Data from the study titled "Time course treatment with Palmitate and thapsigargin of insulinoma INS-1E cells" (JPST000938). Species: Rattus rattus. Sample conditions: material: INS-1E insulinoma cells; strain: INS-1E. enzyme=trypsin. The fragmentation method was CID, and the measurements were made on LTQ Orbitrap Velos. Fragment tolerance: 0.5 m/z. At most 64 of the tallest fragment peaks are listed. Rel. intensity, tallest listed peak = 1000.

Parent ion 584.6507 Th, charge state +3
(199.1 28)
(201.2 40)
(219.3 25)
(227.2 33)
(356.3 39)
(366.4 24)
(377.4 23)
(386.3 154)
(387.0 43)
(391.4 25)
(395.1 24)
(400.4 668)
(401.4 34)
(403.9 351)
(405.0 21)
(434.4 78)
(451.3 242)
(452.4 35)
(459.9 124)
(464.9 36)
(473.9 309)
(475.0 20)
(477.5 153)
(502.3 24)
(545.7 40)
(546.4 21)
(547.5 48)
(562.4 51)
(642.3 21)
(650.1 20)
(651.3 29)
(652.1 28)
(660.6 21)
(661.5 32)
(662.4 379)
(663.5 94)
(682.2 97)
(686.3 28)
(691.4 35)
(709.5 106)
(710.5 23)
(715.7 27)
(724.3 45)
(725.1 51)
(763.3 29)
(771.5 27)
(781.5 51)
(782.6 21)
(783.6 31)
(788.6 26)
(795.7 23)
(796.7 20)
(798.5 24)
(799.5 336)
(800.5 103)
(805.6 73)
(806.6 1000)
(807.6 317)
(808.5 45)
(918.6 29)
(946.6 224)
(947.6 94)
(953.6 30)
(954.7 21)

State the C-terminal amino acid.
Lysine, K.

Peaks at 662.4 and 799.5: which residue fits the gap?
The interval measures 137.1 and matches histidine (H), residue mass 137.1.

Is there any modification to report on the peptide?
Yep: an iTRAQ 8-plex tag on the N-terminus and an iTRAQ 8-plex tag on K9.

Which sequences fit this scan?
{"[iTRAQ8plex]-ELDHFPEEK[iTRAQ8plex]": "almost certain"}

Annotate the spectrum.
806.6 y4; 400.4 b4²⁺; 662.4 b3; 403.9 y4²⁺; 799.5 b4; 807.6 y4+i; 473.9 b5²⁺; 451.3 y1; 946.6 b5; 477.5 y5²⁺; 709.5 y3; 800.5 b4+i; 947.6 b5+i; 663.5 b3+i; 781.5 b4-H2O; 547.5 b2; 452.4 y1+i; 691.4 y3-H2O; 953.6 y5; 710.5 y3+i; 954.7 y5+i; 782.6 b4-H2O+i

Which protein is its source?
Ferrochelatase (Fech, A0A8I6GEM4, Rattus norvegicus), residues 274 to 282; it is shared, with other genes numbering 1.

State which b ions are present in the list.
b2, b3, b4 and b5.

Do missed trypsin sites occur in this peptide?
Count: 0.

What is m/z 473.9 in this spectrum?
You are looking at b5²⁺ at m/z 473.9, which corresponds to the first 5 residues (ELDHF), charge 2+.